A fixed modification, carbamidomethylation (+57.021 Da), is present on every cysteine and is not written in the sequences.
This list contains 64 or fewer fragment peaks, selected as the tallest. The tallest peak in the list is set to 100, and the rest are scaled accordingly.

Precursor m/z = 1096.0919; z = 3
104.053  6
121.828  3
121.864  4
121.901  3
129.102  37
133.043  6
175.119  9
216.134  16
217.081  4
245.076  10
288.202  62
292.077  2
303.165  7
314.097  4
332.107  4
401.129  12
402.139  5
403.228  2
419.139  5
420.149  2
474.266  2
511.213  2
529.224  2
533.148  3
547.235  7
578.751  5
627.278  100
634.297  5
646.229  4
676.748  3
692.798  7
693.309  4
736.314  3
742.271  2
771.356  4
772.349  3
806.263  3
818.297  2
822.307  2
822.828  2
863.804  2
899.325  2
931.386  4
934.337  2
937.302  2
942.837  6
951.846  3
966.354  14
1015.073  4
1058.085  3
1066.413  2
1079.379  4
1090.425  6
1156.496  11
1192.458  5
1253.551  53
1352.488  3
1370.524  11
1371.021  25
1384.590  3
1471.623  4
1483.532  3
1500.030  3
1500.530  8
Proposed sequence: DESSKPCCDLCMCTASMPPQCHCADIR
Assignment confidence: high, 99%
Chemical formula: C126H204N40O47S8
Bonds covered: 19 of 26
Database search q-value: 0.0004
Neutral mass: 3285.254 Da
Peak assignments:
104.053  6 = imm(M)
121.828  3 = n/a
121.864  4 = n/a
121.901  3 = n/a
129.102  37 = n/a
133.043  6 = imm(C(cam))
175.119  9 = y1
216.134  16 = int SK
217.081  4 = a2
245.076  10 = b2
288.202  62 = y2
292.077  2 = int CM
303.165  7 = int SSK
314.097  4 = b3-H2O
332.107  4 = b3
401.129  12 = b4-H2O
402.139  5 = n/a
403.228  2 = y3
419.139  5 = b4
420.149  2 = n/a
474.266  2 = y4
511.213  2 = n/a
529.224  2 = b5-H2O
533.148  3 = int PCCD
547.235  7 = b5
578.751  5 = y9^2
627.278  100 = y10^2
634.297  5 = y5
646.229  4 = int PCCDL
676.748  3 = b11^2
692.798  7 = y11^2
693.309  4 = n/a
736.314  3 = y12^2
742.271  2 = b12^2
771.356  4 = y6
772.349  3 = n/a
806.263  3 = int PCCDLC
818.297  2 = n/a
822.307  2 = n/a
822.828  2 = n/a
863.804  2 = b14-H2O^2
899.325  2 = b15-H2O^2
931.386  4 = y7
934.337  2 = n/a
937.302  2 = n/a
942.837  6 = b16-H2O^2
951.846  3 = b16^2
966.354  14 = n/a
1015.073  4 = n/a
1058.085  3 = n/a
1066.413  2 = n/a
1079.379  4 = b9
1090.425  6 = prec-NH3^3
1156.496  11 = y9
1192.458  5 = b10
1253.551  53 = y10
1352.488  3 = b11
1370.524  11 = y22^2
1371.021  25 = y22^2 iso1
1384.590  3 = y11
1471.623  4 = y12
1483.532  3 = b12
1500.030  3 = b25^2
1500.530  8 = b25^2 iso1

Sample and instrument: Conditions of this sample: material: tempeh; extract: SDS lysate, S-Trap tryptic peptides. The peptides result from digestion with trypsin. Precursors were fragmented using HCD; instrument: Orbitrap Exploris 480.